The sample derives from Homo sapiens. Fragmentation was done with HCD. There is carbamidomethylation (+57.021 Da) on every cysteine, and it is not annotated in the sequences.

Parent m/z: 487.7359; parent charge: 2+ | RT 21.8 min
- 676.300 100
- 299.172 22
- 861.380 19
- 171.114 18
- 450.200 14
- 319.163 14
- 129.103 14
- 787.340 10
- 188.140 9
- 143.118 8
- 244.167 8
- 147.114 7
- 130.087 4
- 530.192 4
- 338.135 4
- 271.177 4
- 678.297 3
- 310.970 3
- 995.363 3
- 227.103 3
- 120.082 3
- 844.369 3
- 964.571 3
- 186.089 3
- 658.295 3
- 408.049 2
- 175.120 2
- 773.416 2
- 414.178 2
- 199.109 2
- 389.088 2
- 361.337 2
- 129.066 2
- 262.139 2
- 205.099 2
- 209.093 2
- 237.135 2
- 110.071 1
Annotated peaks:
| m/z | ion |
|---|---|
| 147.114 | y1 +K |
| 262.139 | y2 +D |
| 319.163 | y3 +G |
| 450.200 | y4 +M |
| 676.300 | y6 +PE |
| 861.380 | y8 +GQ |
| 171.114 | b2 +LG |
| 299.172 | b3 +Q |
| 129.103 | y1-H2O |
| 130.087 | y1-NH3 |
| 658.295 | y6-H2O |
| 143.118 | a2 |
| 271.177 | a3 |
| 186.089 | internal GQ |
| 199.109 | internal PE-CO |
| 209.093 | internal PE-H2O |
| 227.103 | internal PE |
| 530.192 | internal PEMGD |
Interpretation: LGQPEMGDK (prob. 99%)
Mods: none
Precursor mass error: +3.5 ppm
Explained intensity: 78%
Protein: Mediator of RNA polymerase II transcription subunit 18 (MED18, Q9BUE0)
Residues: 88-96
Neutral mass: 973.457 Da
Residues whose order the peaks leave open: P4-E5